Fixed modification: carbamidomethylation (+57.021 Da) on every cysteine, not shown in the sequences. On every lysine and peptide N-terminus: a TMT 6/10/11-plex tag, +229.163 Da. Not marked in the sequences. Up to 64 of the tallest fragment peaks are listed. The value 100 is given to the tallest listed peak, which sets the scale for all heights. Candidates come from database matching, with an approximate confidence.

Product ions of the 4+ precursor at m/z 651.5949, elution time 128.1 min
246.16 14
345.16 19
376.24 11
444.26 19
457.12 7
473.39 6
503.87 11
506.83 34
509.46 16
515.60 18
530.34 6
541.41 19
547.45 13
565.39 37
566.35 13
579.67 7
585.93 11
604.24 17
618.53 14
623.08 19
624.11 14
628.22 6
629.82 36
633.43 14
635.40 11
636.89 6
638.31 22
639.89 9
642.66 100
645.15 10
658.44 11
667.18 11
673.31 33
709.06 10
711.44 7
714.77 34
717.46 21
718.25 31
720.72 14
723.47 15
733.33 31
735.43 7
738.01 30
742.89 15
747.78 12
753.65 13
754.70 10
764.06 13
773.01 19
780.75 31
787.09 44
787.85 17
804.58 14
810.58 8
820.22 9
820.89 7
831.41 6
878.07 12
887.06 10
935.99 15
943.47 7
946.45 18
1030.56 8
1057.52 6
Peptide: IESSSPTVVEGQTLDLNCVVAR
Chance of being right: 99%
Also possible: none in contention
PTMs: only the fixed ones; Chemical formula: C107[13C]4H188N29[15N]O39S; Calculated monoisotopic mass: 2602.3475 Da; Precursor error: +1.1 ppm; Bond coverage: 13 of 21; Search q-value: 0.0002; From protein: Basement membrane-specific heparan sulfate proteoglycan core protein (HSPG2, P98160)
Peak identities: y2 at 246.16 | y3 at 345.16 | y4 at 444.26 | y5 at 604.24 | y6 at 718.25 | y7 at 831.41 | y8 at 946.45 | y9^2 at 530.34 | y12^2 at 673.31 | y13^2 at 738.01 | y14^2 at 787.09 | y17^2 at 935.99 | b5 at 733.33 | b8 at 1030.56 | b9^2 at 565.39 | b10^2 at 629.82 | b11^2 at 658.44 | b13^2 at 773.01 | b15^2 at 887.06 | b16^2 at 943.47 | y20-H2O^2 at 1057.52 | b4-H2O at 628.22 | b13-H2O^2 at 764.06 | b15-H2O^2 at 878.07

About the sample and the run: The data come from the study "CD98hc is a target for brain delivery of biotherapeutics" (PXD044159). Source organism: Homo sapiens. The protease here was trypsin. Fragmentation: CID; instrument: Orbitrap Fusion. Fragments were measured at unit resolution, so match them within 0.5 m/z.